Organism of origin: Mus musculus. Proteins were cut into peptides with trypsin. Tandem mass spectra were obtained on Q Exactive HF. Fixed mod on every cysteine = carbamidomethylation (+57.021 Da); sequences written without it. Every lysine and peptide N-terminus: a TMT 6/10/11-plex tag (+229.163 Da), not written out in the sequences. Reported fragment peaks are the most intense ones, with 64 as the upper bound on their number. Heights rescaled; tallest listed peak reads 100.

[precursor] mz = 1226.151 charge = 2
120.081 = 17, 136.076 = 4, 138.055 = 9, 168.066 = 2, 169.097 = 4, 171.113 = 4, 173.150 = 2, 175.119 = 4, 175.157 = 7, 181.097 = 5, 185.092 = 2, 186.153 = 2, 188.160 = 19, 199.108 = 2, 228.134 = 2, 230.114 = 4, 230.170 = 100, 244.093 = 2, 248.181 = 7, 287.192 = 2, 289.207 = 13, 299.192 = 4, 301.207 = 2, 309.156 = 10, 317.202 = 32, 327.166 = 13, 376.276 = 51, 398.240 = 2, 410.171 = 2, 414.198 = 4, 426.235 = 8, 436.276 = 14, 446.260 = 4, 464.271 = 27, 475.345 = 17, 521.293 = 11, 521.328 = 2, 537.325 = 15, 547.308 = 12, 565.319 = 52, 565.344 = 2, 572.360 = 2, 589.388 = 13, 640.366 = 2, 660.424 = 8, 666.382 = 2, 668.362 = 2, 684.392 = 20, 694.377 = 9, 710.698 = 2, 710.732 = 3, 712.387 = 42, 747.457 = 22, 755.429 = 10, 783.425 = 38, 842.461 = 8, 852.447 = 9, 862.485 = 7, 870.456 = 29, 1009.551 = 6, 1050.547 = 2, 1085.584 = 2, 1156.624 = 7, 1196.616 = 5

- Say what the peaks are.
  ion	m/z
y(1) +K	376.276
y(2) +V	475.345
y(3) +N	589.388
y(4) +A	660.424
y(5) +S	747.457
y(6) +D	862.485
y(7) +F	1009.551
y(8) +F	1156.624
b(1) +S	317.202
b(2) +F	464.271
b(3) +T	565.319
b(4) +F	712.387
b(5) +A	783.425
b(6) +S	870.456
b(9) +PTQ	1196.616
y(3)-17	572.360
b(2)-18	446.260
b(3)-18	547.308
b(4)-18	694.377
b(6)-18	852.447
b(8)-18	1050.547
a(1)	289.207
a(2)	436.276
a(3)	537.325
a(4)	684.392
a(5)	755.429
a(6)	842.461
PT-28 internal	171.113
PT-18 internal	181.097
SP internal	185.092
PT internal	199.108
QV internal	228.134
TQ internal	230.114
PTQ-18 internal	309.156
PTQ internal	327.166
FFD internal	410.171
SPTQ internal	414.198
PTQV internal	426.235
imm F	120.081
cleaved tag	230.170

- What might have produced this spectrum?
  SFTFASPTQVFFDSANVK
Confidence: secure
Lower-ranked matches: none found

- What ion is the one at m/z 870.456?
  The annotation at m/z 870.456 is b(6), which stands for the first 6 residues (SFTFAS), charge 1+.